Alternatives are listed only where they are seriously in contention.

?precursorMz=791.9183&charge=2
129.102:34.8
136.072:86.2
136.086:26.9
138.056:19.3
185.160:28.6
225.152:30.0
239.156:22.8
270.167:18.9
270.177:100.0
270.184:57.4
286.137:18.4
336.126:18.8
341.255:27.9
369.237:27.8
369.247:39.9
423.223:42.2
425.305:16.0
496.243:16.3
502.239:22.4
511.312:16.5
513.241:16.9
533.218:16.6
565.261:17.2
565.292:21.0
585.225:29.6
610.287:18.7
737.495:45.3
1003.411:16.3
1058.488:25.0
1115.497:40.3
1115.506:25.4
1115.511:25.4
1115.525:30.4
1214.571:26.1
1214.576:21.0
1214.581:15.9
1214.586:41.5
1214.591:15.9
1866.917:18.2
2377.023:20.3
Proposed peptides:
1. GVLVVGYGDLNGKEY (90%)
Mods: none; Calculated monoisotopic mass: 1581.8039 Da; Precursor error: +11.5 ppm; Cleavages seen: 6 of 14; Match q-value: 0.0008; Protein: Cathepsin S (CTSS, P25774); Species: Homo sapiens; Order not fixed by the main ion series: G1-L3, Y7-L10, G12-Y15
What each peak is:
129.102:34.8 <a2+>
136.072:86.2 <unassigned>
136.086:26.9 <unassigned>
138.056:19.3 <unassigned>
185.160:28.6 <unassigned>
225.152:30.0 <unassigned>
239.156:22.8 <unassigned>
270.167:18.9 <unassigned>
270.177:100.0 <unassigned>
270.184:57.4 <b3+>
286.137:18.4 <int(GDL)>
336.126:18.8 <int(YGD)>
341.255:27.9 <a4+>
369.237:27.8 <unassigned>
369.247:39.9 <b4+>
423.223:42.2 <unassigned>
425.305:16.0 <unassigned>
496.243:16.3 <y4+>
502.239:22.4 <unassigned>
511.312:16.5 <unassigned>
513.241:16.9 <unassigned>
533.218:16.6 <unassigned>
565.261:17.2 <unassigned>
565.292:21.0 <unassigned>
585.225:29.6 <unassigned>
610.287:18.7 <y5+>
737.495:45.3 <unassigned>
1003.411:16.3 <unassigned>
1058.488:25.0 <y9+>
1115.497:40.3 <y10+>
1115.506:25.4 <unassigned>
1115.511:25.4 <unassigned>
1115.525:30.4 <unassigned>
1214.571:26.1 <y11+>
1214.576:21.0 <unassigned>
1214.581:15.9 <unassigned>
1214.586:41.5 <unassigned>
1214.591:15.9 <unassigned>
1866.917:18.2 <unassigned>
2377.023:20.3 <unassigned>

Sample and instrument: Organism(s): Homo sapiens. Sample conditions: run type: fraction series; strain: IHW09061; material: HLA-homozygous B lymphoblastoid cells; medium: RPMI with 15% fetal bovine serum and sodium pyruvate; extract: HLA-DQ-bound peptides (SPVL3 antibody affinity eluate); fraction: RP-HPLC fraction 22. Proteolytic digestion was not part of the sample preparation. Mass spectrometer used: TripleTOF 5600.